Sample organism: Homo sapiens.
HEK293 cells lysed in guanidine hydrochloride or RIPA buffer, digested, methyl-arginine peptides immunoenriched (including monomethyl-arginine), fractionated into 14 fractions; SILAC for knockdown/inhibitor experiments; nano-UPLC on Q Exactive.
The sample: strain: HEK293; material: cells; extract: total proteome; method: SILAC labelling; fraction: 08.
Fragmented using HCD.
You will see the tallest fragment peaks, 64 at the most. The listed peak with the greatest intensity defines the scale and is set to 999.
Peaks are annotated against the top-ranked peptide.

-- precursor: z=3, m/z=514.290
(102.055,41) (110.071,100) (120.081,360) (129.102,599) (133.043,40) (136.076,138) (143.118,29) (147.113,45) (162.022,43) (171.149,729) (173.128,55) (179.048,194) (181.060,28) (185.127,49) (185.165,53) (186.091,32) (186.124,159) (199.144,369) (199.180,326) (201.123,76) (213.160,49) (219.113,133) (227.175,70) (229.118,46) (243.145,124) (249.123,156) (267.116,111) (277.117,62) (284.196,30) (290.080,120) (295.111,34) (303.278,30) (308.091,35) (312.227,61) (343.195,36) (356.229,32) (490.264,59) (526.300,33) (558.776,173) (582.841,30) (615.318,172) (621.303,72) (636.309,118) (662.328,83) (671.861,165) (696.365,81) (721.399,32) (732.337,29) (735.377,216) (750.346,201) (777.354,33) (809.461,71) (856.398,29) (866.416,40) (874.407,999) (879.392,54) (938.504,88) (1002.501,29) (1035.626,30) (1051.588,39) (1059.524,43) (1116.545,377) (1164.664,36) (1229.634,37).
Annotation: 874.407 -> y7+ | 171.149 -> a2+ | 1116.545 -> y10+ | 199.144 -> b2+ | 199.180 -> internal LI-CO | 179.048 -> y1+ | 558.776 -> y10++ | 615.318 -> y11++ | 671.861 -> y12++ | 186.124 -> internal GK | 243.145 -> internal GGK | 290.080 -> y2-H2O+ | 662.328 -> y5+ | 696.365 -> internal PDRVVE | 201.123 -> internal VE-CO | 227.175 -> internal LI | 312.227 -> b3+ | 185.165 -> internal VL-CO | 213.160 -> internal VL | 229.118 -> internal VE | 1059.524 -> y9+ | 102.055 -> imm E | 133.043 -> imm C(cam) | 1229.634 -> y11+ | 308.091 -> y2+ | 777.354 -> y6+ | 356.229 -> internal IGGK | 721.399 -> y13++ | 284.196 -> internal LIG | 1035.626 -> b10+ | 856.398 -> y7-H2O+ | 1002.501 -> y8+
ID: VVLIGGKPDRVVEC[+57.0215] (confidence 99%)
Elemental formula: C67H117N19O20S | Monoisotopic mass: 1539.8443 Da | Share of listed intensity explained: 61% | Bonds covered: 12 of 13 | Order taken from the database: none